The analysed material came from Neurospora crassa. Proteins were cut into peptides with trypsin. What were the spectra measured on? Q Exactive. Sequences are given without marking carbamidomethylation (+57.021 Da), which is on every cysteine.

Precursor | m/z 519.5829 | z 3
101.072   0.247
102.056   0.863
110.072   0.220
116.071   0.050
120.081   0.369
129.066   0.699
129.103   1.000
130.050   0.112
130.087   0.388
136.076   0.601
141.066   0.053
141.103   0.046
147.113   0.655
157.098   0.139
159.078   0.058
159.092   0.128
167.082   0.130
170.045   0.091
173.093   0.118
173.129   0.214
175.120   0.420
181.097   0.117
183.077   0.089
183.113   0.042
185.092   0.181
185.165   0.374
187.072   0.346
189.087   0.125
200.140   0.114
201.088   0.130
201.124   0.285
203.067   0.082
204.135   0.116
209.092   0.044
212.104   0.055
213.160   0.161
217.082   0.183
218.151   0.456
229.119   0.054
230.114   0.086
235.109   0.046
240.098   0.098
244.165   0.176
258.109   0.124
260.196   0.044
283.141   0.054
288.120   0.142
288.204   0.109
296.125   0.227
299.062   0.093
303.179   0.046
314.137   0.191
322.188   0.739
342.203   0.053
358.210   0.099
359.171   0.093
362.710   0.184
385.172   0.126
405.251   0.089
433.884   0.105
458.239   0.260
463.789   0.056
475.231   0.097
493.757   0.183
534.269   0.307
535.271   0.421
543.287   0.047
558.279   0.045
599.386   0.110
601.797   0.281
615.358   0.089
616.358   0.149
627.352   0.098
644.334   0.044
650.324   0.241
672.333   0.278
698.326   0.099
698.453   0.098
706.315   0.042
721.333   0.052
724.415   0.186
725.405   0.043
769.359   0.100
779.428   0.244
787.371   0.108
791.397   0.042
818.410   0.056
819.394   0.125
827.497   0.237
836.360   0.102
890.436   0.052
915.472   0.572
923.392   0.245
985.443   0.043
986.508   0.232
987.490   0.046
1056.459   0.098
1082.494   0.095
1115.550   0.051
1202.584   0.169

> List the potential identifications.
1. AGEPSEAPWREEAK (confidence 99%)

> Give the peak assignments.
| m/z | ion |
|---|---|
| 147.113 | y1 |
| 218.151 | y2 |
| 818.410 | y6 |
| 915.472 | y7 |
| 458.239 | y7++ |
| 986.508 | y8 |
| 493.757 | y8++ |
| 1115.550 | y9 |
| 558.279 | y9++ |
| 1202.584 | y10 |
| 601.797 | y10++ |
| 650.324 | y11++ |
| 433.884 | y11+++ |
| 129.066 | b2 |
| 258.109 | b3 |
| 129.103 | y1-H2O |
| 130.087 | y1-NH3 |
| 200.140 | y2-H2O |
| 201.124 | y2-NH3 |
| 240.098 | b3-H2O |
| 101.072 | a2 |
| 230.114 | a3 |
| 288.120 | int. SEA |
| 296.125 | int. EPS-H2O |
| 314.137 | int. EPS |
| 385.172 | int. PSEA |
| 698.326 | int. PWREE |
| 102.056 | E immonium |
| 159.092 | W immonium |